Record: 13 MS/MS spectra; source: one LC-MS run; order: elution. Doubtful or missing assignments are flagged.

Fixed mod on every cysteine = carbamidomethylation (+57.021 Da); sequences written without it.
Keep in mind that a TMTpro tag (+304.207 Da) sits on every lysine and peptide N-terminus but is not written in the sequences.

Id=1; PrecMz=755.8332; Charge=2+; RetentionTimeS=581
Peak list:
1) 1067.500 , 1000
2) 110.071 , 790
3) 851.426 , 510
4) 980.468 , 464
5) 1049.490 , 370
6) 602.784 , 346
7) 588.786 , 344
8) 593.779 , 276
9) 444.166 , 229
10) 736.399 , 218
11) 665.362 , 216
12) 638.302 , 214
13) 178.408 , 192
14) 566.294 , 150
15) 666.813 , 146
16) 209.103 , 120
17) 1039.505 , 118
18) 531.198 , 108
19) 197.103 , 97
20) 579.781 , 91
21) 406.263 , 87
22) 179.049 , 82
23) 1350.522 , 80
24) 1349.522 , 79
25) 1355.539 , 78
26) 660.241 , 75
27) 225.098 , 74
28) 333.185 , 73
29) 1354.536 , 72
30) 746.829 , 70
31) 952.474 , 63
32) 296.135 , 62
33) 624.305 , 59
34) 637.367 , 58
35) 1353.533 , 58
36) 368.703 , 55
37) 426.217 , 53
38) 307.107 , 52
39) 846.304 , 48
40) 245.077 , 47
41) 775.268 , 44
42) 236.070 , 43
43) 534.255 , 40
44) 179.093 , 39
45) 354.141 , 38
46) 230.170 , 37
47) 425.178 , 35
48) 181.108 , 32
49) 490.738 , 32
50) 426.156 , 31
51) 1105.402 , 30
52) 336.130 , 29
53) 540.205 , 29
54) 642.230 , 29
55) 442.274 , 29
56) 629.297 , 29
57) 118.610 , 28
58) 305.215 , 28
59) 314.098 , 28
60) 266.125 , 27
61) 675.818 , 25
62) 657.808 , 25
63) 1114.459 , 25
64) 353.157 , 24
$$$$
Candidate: TCVADESHAGC, 99%
Ion assignments: b7 (1067.500), immonium H (110.071), b5 (851.426), b6 (980.468), b7-H2O (1049.490), b8++ (602.784), b8-H2O++ (593.779), y4 (444.166), b4 (736.399), b3 (665.362), b9++ (638.302), b2 (566.294), b10++ (666.813), int. HA (209.103), a7 (1039.505), y5 (531.198), int. SH-CO (197.103), b1 (406.263), y1 (179.049), y6 (660.241), int. SH (225.098), prec-H2O++ (746.829), a6 (952.474), int. SHA (296.135), a3 (637.367), y3 (307.107), y8 (846.304), int. DE (245.077), y7 (775.268), y2 (236.070), int. ESH (354.141), int. ESHA (425.178), int. HA-CO (181.108), y4-H2O (426.156), y10 (1105.402), int. ESH-H2O (336.130), y6-H2O (642.230), b9-H2O++ (629.297), intact tag (305.215), int. HAG (266.125), b10-H2O++ (657.808), int. SHAG (353.157)

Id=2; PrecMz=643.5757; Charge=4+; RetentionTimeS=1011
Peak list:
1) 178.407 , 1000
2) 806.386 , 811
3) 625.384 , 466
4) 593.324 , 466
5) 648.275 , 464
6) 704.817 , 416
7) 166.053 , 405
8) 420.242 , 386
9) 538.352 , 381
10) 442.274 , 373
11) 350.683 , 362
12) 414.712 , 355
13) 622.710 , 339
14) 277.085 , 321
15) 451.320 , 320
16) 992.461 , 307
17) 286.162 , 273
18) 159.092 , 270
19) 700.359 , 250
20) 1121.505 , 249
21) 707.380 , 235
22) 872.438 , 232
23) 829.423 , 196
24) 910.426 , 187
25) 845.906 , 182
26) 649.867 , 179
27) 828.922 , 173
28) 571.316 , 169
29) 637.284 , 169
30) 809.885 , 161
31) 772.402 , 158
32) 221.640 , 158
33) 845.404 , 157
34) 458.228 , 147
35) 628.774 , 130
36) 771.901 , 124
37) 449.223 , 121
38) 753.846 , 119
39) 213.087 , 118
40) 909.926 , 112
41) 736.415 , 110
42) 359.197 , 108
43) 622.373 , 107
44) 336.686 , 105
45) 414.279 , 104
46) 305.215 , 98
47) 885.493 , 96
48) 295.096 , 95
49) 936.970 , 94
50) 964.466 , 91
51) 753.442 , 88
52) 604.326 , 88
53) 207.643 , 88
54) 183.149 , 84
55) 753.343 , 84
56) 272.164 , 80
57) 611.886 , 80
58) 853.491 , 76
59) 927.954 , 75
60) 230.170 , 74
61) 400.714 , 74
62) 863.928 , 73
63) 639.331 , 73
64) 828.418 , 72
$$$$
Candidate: HEEQSNEDIPIAEQSSK + a sodium ion in place of a proton (+21.982 Da) (site open), 90%
Ion assignments: y3 (625.384), b8++ (648.275), b9++ (704.817), y2 (538.352), b1 (442.274), b3++ (350.683), b4++ (414.712), y1 (451.320), b2++ (286.162), b3 (700.359), y10++ (707.380), y13++ (872.438), y12++ isotope (829.423), b13++ isotope (910.426), b12++ isotope (845.906), y12++ (828.922), b2 (571.316), b11++ (809.885), y11++ isotope (772.402), b1++ (221.640), b12++ (845.404), b5++ (458.228), y11++ (771.901), b5-H2O++ (449.223), b10++ isotope (753.846), b13++ (909.926), y4-NH3 (736.415), a1 (414.279), intact tag (305.215), y4 (753.442), b10++ (753.343), y14-NH3++ (927.954), y13-NH3++ (863.928), b4 (828.418)

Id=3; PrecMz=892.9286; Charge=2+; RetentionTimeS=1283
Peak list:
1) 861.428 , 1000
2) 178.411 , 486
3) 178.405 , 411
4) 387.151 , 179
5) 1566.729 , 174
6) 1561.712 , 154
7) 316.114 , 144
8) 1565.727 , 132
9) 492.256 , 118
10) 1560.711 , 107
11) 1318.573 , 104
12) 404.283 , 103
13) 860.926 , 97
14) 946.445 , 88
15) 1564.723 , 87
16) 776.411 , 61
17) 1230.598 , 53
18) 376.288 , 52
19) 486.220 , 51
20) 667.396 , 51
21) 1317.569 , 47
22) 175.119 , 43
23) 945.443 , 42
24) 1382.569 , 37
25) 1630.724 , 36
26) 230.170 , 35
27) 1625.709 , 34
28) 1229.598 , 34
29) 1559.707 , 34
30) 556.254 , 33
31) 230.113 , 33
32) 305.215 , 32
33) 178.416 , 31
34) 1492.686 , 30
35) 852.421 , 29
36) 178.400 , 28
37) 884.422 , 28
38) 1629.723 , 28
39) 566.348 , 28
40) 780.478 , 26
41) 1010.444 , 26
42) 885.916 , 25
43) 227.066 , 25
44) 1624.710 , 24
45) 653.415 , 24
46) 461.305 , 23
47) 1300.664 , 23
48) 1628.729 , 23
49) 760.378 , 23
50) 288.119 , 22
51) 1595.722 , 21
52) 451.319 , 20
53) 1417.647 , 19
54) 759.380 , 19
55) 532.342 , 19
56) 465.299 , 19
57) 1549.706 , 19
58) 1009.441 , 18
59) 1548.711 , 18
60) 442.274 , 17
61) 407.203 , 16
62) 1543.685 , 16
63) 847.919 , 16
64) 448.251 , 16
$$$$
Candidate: VGAEDADGID[-18.0106]M[+15.9949]AYR, 25%; VGAEDAD[-18.0106]GIDM[+15.9949]AYR, 15%
Too few site-determining ions to place the modification firmly.
Ion assignments for the first candidate: y4-CH4SO (492.256), b1 (404.283), prec-CH4SO++ (860.926), b5 (776.411), a1 (376.288), y13-CH4SO (1317.569), y1 (175.119), y9-CH4SO (945.443), b10 (1229.598), y4 (556.254), intact tag (305.215), b2 (461.305), y7-CH4SO (759.380), b3 (532.342), y9 (1009.441)

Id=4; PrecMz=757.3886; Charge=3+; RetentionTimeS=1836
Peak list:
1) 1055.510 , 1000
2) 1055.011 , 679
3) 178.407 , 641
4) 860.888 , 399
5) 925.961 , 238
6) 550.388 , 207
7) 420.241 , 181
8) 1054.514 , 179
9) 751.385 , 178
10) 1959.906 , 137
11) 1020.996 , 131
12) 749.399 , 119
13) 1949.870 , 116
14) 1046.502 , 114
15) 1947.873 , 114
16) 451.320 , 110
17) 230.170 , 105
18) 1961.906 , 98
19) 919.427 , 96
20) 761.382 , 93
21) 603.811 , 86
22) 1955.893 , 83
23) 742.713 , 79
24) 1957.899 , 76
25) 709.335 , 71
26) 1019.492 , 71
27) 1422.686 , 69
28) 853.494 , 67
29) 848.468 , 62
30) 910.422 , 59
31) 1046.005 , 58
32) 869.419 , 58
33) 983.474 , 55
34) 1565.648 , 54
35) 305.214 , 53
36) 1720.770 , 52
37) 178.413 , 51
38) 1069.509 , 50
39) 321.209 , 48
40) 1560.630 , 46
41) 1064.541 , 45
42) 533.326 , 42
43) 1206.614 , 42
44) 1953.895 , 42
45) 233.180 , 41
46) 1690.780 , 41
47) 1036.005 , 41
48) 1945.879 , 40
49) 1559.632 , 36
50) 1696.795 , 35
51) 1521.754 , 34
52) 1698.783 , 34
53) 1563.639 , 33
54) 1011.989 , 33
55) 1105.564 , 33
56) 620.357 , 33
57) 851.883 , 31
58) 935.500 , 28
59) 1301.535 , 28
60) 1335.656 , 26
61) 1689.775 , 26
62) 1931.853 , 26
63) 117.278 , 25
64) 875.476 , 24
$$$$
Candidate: DLSEVSETTESTDVK with a sodium ion in place of a proton (+21.982 Da) (unlocalised), 90%
Ion assignments: y14++ (925.961), y2 (550.388), b1 (420.241), prec-H2O+++ (751.385), b4 (749.399), y1 (451.320), y11++ (761.382), y8++ (603.811), y10 (1422.686), y5 (853.494), b5 (848.468), y13++ (869.419), intact tag (305.214), b13 (1720.770), b7 (1064.541), b2 (533.326), y8 (1206.614), y11 (1521.754), y7 (1105.564), b3 (620.357), b6 (935.500), y9 (1335.656)

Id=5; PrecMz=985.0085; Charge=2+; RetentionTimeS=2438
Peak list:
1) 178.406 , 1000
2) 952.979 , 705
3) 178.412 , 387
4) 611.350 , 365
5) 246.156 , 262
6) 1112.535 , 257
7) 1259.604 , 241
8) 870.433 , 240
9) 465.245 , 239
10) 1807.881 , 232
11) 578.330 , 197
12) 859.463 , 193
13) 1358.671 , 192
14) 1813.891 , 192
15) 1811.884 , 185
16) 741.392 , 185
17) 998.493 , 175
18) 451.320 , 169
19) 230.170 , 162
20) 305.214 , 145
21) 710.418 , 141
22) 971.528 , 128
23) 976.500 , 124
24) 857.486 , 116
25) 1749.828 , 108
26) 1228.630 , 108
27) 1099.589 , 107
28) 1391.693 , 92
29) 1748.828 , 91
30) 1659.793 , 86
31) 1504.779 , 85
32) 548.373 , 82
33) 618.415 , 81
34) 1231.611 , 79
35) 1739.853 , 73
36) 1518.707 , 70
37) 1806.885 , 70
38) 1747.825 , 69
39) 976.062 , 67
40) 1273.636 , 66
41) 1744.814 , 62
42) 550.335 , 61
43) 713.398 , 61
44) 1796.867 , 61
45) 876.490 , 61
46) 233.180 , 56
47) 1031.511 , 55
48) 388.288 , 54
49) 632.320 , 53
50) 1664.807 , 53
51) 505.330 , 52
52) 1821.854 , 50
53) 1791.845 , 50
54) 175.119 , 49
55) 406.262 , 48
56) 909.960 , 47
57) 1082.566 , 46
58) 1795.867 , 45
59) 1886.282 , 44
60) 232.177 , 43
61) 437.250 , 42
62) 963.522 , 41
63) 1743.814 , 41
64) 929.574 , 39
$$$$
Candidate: CLYEQNFVCK, 99%
Ion assignments: y2 (611.350), b6 (1112.535), b7 (1259.604), b4 (870.433), b1 (465.245), b2 (578.330), b8 (1358.671), b3 (741.392), b5 (998.493), y1 (451.320), intact tag (305.214), y3 (710.418), y5 (971.528), prec-NH3++ (976.500), y4 (857.486), y7 (1228.630), y6 (1099.589), y8 (1391.693), y9 (1504.779), a7 (1231.611), b9 (1518.707), a2 (550.335), a3 (713.398), y6-NH3 (1082.566), a1 (437.250)

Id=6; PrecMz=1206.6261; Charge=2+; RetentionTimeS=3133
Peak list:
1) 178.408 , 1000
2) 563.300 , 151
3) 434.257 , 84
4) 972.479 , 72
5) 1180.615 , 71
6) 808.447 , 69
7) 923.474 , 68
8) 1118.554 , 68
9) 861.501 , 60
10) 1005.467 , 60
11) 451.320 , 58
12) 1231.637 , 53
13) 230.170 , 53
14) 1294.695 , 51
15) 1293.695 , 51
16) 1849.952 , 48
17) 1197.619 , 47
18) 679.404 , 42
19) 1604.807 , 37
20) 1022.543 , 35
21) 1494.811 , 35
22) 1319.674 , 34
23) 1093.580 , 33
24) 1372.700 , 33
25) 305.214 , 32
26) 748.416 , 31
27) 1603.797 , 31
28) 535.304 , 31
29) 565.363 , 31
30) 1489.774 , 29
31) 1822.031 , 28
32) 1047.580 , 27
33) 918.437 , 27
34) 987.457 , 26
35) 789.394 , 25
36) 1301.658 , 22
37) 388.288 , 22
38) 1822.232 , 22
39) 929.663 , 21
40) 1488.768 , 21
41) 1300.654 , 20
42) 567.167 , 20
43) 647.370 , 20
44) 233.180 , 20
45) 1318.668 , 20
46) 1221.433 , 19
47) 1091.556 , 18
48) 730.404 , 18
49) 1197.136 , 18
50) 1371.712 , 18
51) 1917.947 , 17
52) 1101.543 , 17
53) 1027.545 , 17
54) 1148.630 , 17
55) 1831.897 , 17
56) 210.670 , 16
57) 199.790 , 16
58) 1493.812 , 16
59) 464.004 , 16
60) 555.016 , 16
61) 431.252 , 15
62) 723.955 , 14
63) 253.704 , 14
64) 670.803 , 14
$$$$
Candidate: EEPEESIISAVDENNK picked at isotope +1, 99%
Ion assignments: b2 (563.300), b1 (434.257), y8 (1180.615), y4 (808.447), y5 (923.474), b7 (1118.554), b6 (1005.467), y1 (451.320), b8 (1231.637), y9 isotope (1294.695), y9 (1293.695), prec-NH3++ (1197.619), y3 (679.404), b12 isotope (1604.807), y6 (1022.543), y11 isotope (1494.811), b9 isotope (1319.674), y7 (1093.580), intact tag (305.214), b12 (1603.797), a2 (535.304), y2 (565.363), b11 isotope (1489.774), b5 (918.437), b6-H2O (987.457), b4 (789.394), b9-H2O isotope (1301.658), b11 (1488.768), b9-H2O (1300.654), b9 (1318.668), y11 (1493.812)

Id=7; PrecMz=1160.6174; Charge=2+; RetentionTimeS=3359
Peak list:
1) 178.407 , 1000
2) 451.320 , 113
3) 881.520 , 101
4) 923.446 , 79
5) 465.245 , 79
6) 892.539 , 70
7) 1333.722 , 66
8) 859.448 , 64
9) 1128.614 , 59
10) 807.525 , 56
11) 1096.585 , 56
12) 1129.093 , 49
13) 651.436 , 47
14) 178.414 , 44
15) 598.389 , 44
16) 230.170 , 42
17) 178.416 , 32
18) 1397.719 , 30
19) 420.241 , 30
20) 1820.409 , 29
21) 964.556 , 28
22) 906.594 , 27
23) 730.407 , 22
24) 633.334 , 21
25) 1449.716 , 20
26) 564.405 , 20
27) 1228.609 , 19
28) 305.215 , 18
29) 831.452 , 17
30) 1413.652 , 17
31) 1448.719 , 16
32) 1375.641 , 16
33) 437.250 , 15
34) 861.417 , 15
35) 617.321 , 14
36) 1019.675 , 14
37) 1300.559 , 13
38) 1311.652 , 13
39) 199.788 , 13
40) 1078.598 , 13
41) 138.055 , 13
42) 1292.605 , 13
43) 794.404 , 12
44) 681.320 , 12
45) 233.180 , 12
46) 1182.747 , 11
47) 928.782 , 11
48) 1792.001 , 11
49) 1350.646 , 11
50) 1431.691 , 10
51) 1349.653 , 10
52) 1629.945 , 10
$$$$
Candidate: CPANNM[+15.9949]EYLVGVSIK picked at isotope +1, 99%
Ion assignments: y1 (451.320), b1 (465.245), y5 (807.525), y3 (651.436), y6 (906.594), b3 (633.334), b10-CH4SO isotope (1449.716), y2 (564.405), intact tag (305.215), b9 (1413.652), b10-CH4SO (1448.719), a1 (437.250), b5 (861.417), y7 (1019.675), b8 (1300.559), y8 (1182.747), b9-CH4SO isotope (1350.646), b9-CH4SO (1349.653)

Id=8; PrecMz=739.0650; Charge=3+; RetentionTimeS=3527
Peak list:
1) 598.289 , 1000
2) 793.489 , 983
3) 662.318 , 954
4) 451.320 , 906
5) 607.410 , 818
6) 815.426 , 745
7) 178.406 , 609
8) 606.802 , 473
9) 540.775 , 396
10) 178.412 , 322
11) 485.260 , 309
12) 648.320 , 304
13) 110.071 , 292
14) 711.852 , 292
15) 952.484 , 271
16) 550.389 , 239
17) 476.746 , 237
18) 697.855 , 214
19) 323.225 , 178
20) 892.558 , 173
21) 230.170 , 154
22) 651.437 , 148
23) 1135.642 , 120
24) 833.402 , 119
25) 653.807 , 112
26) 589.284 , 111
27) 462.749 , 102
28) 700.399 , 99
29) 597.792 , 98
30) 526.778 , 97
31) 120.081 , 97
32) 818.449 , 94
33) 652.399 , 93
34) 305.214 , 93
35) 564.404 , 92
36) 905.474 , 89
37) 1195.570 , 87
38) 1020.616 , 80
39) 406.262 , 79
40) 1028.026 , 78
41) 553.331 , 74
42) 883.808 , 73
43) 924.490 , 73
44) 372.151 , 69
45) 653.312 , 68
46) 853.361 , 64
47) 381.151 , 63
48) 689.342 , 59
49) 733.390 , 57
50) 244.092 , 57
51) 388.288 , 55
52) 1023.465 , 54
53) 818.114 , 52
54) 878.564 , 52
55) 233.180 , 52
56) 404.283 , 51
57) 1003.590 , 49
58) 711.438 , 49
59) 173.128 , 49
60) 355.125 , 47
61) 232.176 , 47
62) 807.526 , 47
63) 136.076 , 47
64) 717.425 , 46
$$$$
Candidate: TFFDHQDQVWGVK, 99%
Ion assignments: b7++ (598.289), y4 (793.489), b8++ (662.318), y1 (451.320), y3 (607.410), b4 (815.426), b6++ (540.775), immonium H (110.071), b9++ (711.852), b5 (952.484), y2 (550.389), b5++ (476.746), y5 (892.558), y7 (1135.642), b11++ (833.402), b8-NH3++ (653.807), b7-H2O++ (589.284), b3 (700.399), immonium F (120.081), intact tag (305.214), y12++ (905.474), b7 (1195.570), y6 (1020.616), b1 (406.262), b2 (553.331), a5 (924.490), int. QDQ (372.151), b8-H2O++ (653.312), int. DHQ (381.151), prec-NH3+++ (733.390), int. QD (244.092), y6-NH3 (1003.590)

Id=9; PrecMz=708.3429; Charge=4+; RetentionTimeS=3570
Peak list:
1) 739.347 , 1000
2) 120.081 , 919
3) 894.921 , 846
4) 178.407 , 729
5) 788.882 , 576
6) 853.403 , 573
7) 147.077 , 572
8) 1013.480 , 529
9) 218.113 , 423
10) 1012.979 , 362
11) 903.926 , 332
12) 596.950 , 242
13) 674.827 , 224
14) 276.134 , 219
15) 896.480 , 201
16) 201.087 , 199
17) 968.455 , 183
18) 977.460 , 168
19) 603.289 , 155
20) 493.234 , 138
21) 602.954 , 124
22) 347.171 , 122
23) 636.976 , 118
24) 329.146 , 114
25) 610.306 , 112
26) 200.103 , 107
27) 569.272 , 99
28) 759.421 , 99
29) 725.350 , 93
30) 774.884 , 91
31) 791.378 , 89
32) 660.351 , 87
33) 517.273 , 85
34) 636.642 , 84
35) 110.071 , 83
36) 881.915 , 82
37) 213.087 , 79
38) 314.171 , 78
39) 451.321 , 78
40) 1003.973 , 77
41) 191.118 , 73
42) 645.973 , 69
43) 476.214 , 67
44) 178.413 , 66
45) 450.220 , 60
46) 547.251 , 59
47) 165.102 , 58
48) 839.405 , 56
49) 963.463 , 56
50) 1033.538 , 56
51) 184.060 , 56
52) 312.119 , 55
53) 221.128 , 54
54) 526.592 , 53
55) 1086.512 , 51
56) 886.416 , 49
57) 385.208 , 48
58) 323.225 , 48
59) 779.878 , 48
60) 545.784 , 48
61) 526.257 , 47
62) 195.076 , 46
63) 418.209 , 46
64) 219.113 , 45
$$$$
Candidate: PEEVHHGEEEVETFAFQAEIAQ, 99%
Ion assignments: b10++ (739.347), immonium F (120.081), b13-H2O++ (894.921), b11++ (788.882), b12++ (853.403), y1 (147.077), b15++ isotope (1013.480), y2 (218.113), b15++ (1012.979), b13++ (903.926), b9++ (674.827), int. FQ (276.134), b5 (896.480), y2-NH3 (201.087), b14-H2O++ (968.455), b14++ (977.460), b13+++ isotope (603.289), b10+++ (493.234), b13+++ (602.954), int. AFQ (347.171), int. QAE (329.146), b8++ (610.306), y2-H2O (200.103), b12+++ (569.272), b4 (759.421), b3 (660.351), b6++ (517.273), immonium H (110.071), y3-NH3 (314.171), b15-H2O++ (1003.973), int. FA-CO (191.118), int. FQAE (476.214), b9+++ (450.220), b6 (1033.538), b11+++ isotope (526.592), b16++ (1086.512), int. AEIA (385.208), b11-H2O++ (779.878), b7++ (545.784), b11+++ (526.257), int. AFQA (418.209), int. FA (219.113)

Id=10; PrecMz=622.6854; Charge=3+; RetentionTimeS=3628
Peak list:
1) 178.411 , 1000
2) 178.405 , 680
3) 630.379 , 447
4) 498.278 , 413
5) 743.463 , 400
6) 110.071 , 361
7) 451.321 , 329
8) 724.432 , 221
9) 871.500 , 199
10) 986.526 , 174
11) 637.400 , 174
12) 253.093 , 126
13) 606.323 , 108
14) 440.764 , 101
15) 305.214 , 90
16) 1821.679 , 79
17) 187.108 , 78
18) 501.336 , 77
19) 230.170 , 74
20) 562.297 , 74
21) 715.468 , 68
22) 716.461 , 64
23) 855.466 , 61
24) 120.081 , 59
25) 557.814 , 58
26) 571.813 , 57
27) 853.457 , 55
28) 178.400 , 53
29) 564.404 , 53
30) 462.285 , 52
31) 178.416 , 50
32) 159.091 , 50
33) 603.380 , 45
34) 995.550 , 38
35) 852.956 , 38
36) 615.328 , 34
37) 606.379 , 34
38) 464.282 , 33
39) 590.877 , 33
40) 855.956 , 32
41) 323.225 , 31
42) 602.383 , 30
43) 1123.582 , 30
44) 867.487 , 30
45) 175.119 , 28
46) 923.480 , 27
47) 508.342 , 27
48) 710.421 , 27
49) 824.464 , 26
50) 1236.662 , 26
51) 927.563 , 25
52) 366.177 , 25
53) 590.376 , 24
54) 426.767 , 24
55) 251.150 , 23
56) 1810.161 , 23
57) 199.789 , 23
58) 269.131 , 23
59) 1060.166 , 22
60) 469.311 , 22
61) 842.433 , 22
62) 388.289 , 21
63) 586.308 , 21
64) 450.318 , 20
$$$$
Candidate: PVELHDFSWK, 99%
Ion assignments: b3 (630.379), b6++ (498.278), b4 (743.463), immonium H (110.071), y1 (451.321), y3 (724.432), y4 (871.500), y5 (986.526), y2 (637.400), int. HD (253.093), b8-H2O++ (606.323), b5++ (440.764), intact tag (305.214), b2 (501.336), y6++ (562.297), a4 (715.468), immonium F (120.081), b7++ (571.813), immonium W (159.091), b6 (995.550), b8++ (615.328), a3 (602.383), y6 (1123.582), y7 (1236.662), int. LHD (366.177), int. LH (251.150)

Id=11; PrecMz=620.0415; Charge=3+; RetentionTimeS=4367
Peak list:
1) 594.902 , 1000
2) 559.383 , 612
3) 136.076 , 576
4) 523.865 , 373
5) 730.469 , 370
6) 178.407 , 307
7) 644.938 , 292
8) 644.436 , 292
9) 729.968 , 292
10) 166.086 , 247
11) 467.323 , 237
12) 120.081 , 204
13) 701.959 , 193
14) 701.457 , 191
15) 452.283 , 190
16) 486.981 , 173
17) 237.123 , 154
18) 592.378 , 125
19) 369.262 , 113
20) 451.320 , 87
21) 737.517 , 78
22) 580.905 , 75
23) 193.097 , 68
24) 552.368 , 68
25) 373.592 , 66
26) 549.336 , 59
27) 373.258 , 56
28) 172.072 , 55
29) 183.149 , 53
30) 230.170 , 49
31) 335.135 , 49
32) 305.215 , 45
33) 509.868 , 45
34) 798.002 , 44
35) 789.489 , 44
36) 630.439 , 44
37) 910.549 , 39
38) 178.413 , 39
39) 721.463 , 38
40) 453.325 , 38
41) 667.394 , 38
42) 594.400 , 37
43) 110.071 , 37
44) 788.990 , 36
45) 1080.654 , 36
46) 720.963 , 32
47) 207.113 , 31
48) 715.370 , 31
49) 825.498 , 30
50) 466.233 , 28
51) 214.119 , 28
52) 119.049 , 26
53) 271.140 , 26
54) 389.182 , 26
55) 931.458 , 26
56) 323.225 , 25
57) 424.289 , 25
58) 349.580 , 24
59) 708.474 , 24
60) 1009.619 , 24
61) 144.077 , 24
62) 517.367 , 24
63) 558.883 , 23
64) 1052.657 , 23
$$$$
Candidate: KPVIAAVNGYAF, 99%
Ion assignments: b6++ (594.902), b5++ (559.383), immonium Y (136.076), b4++ (523.865), b9++ isotope (730.469), b7++ isotope (644.938), b7++ (644.436), b9++ (729.968), y1 (166.086), b3++ (467.323), immonium F (120.081), b8++ isotope (701.959), b8++ (701.457), int. PVIAA (452.283), y2 (237.123), b1++ (369.262), b1 (737.517), int. NG (172.072), int. NGY (335.135), intact tag (305.215), b9-H2O++ isotope (721.463), b9-H2O++ (720.963), int. VN (214.119), int. VNG (271.140), int. NG-CO (144.077)

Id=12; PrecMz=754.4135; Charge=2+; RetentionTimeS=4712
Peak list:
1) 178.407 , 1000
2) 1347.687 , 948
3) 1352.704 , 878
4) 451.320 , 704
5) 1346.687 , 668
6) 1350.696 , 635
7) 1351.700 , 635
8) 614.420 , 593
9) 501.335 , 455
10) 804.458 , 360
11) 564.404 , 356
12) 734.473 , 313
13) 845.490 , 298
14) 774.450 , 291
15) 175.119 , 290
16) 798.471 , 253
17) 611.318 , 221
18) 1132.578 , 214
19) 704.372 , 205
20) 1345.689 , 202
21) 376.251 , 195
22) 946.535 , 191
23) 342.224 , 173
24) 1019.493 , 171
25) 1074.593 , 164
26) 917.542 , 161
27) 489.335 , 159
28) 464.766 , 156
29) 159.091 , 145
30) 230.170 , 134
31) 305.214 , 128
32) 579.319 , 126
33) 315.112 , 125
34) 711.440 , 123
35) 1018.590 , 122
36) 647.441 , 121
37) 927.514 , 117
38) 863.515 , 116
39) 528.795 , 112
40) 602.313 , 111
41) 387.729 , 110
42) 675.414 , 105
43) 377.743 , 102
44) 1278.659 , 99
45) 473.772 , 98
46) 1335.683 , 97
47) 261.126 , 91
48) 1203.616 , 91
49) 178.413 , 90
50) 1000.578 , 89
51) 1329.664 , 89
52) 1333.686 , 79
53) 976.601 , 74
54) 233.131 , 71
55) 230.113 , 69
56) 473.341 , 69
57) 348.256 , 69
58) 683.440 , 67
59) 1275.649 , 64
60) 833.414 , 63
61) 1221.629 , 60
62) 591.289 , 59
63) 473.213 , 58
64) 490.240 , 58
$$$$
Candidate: ALWEITWER, 99%
Ion assignments: b4 (804.458), y1 (175.119), y8 (1132.578), y5 (704.372), b1 (376.251), y7 (1019.493), b5 (917.542), b2 (489.335), immonium W (159.091), intact tag (305.214), b6 (1018.590), b3 (675.414), b6-H2O (1000.578), a1 (348.256), y6 (833.414), y4 (591.289), y3-NH3 (473.213), y3 (490.240)

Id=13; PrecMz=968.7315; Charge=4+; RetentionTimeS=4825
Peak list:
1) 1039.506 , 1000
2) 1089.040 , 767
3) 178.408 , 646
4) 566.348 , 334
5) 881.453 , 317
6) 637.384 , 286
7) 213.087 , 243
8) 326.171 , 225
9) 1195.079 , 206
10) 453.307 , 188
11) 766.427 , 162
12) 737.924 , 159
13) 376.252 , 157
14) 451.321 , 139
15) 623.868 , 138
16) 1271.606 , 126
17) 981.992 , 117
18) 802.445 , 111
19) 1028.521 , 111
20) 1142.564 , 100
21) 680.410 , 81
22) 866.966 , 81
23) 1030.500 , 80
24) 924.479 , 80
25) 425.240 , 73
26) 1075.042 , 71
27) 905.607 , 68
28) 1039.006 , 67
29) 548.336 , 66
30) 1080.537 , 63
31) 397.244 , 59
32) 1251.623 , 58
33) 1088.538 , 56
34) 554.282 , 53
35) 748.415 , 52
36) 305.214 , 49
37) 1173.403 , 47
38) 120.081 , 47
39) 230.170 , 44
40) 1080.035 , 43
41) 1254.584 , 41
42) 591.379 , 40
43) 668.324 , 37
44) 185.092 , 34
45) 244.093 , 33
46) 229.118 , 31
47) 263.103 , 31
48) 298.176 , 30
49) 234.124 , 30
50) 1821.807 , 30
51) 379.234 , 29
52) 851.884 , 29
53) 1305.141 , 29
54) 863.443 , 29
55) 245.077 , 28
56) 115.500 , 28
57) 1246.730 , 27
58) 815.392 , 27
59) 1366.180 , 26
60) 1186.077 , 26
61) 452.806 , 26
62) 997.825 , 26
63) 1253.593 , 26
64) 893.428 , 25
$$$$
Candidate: APKPEDIDEEDDDVPDLVENFDEAS[+27.9949]K, 90%
Ion assignments: b13++ (1039.506), b14++ (1089.040), y2 (566.348), y5 (881.453), y3 (637.384), int. PD (213.087), int. PDL (326.171), b16++ (1195.079), b3++ (453.307), y4 (766.427), b8++ (737.924), b1 (376.252), y1 (451.321), b6++ (623.868), y8 (1271.606), b12++ (981.992), b9++ (802.445), y6 (1028.521), y7 (1142.564), b7++ (680.410), b10++ (866.966), b13-H2O++ (1030.500), b11++ (924.479), int. VPDL (425.240), b3 (905.607), y2-H2O (548.336), b14-NH3++ (1080.537), b17++ (1251.623), int. PDLVE (554.282), y4-H2O (748.415), intact tag (305.214), immonium F (120.081), b14-H2O++ (1080.035), y8-NH3 (1254.584), int. PDLVEN (668.324), int. PD-CO (185.092), int. EN (244.093), int. DI (229.118), int. FD (263.103), y5-H2O (863.443), int. ED (245.077), b6 (1246.730), b16-H2O++ (1186.077), y8-H2O (1253.593)

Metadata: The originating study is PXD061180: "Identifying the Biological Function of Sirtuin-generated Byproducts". The sample was prepared from Homo sapiens. Protein cleavage by trypsin. Fragmentation by HCD; spectra measured on Orbitrap Fusion Lumos.